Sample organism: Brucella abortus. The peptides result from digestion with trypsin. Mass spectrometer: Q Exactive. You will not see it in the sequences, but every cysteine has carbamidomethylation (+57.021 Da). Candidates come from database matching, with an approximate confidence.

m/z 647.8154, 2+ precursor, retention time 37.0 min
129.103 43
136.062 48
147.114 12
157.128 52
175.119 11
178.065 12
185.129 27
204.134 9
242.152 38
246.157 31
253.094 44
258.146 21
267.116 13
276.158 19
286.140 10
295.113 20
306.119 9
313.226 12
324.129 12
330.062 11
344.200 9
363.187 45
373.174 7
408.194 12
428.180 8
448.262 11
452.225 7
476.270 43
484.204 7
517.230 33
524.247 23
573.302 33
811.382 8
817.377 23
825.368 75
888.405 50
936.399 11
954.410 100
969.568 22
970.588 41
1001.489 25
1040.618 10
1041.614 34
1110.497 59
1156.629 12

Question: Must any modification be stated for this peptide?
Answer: No reportable modification.

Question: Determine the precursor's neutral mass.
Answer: 1293.616 Da [(m/z − 1.00728) × 2].

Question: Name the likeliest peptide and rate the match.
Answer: ALGVEGGQMNYR
Confidence: 99%
Also possible: none close

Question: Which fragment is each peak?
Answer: 175.119 y1, 452.225 y3, 825.368 y7, 954.410 y8, 1110.497 y10, 185.129 b2, 242.152 b3, 936.399 y8-H2O, 286.140 internal GVE
Probable second peptide in the scan: M[+15.9949]FLAEDTPEAR, 2+, precursor 648.30. Ions: 246.157 y2, 295.113 b2, 408.194 b3, 573.302 y5, 888.405 y8, 1001.489 y9